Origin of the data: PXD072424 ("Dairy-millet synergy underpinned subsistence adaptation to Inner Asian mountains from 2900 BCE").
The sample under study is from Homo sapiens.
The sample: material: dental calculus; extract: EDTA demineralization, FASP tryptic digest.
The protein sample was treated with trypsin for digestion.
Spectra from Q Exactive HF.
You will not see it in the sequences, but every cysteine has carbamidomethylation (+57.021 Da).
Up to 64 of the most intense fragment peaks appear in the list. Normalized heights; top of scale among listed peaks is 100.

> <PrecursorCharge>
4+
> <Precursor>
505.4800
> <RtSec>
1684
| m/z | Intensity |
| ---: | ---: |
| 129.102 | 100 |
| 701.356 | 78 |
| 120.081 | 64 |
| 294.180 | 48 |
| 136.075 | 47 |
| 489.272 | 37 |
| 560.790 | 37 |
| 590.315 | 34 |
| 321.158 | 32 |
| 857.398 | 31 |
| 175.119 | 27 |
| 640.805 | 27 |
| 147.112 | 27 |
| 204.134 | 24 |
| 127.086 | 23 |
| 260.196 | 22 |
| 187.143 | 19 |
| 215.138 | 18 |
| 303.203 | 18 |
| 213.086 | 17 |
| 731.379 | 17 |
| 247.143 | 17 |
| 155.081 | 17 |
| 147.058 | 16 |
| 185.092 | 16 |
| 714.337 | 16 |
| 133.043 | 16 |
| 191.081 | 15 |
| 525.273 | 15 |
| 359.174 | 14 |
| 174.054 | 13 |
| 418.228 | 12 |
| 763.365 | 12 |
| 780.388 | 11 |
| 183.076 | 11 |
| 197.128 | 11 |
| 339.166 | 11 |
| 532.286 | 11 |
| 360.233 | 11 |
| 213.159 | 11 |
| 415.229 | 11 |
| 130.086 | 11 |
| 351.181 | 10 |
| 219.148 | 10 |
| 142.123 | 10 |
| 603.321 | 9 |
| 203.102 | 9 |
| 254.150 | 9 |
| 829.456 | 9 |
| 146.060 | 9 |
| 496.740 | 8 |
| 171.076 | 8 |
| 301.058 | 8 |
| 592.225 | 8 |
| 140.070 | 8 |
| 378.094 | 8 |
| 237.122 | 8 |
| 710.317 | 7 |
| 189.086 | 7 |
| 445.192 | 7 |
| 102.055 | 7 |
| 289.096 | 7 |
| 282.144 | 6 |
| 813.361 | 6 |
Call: ITDN[Deamidated]M[Oxidation]FCAGYKPDEGKR (95%)
Mods: deamidation on N4 and oxidation on M5
Elemental formula: C85H131N23O30S2
Calculated mass: 2017.8874 Da
Error: +1.7 ppm
Bonds covered: 11 of 16
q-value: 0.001
Source protein: Prothrombin (F2, P00734)
Organism: Homo sapiens
Neutral mass: 2017.891 Da
Residues whose order the peaks leave open: I1-T2, D3-N4, G9-Y10, P12-D13, G15-K16
Annotated peaks: immonium E 102.055, immonium F 120.081, immonium C(cam) 133.043, immonium Y 136.075, y1+ 175.119, a2+ 187.143, b2-H2O+ 197.128, b2+ 215.138, internal-CAG 289.096, y6++ 351.181, y3+ 360.233, internal-DN[Deamidated]M[Oxidation] 378.094, y7++ 415.229, b4+ 445.192, y4+ 489.272, y9++ 525.273, y10++ 560.790, b5+ 592.225, y11++ 640.805, y6+ 701.356, y12++ 714.337, y7+ 829.456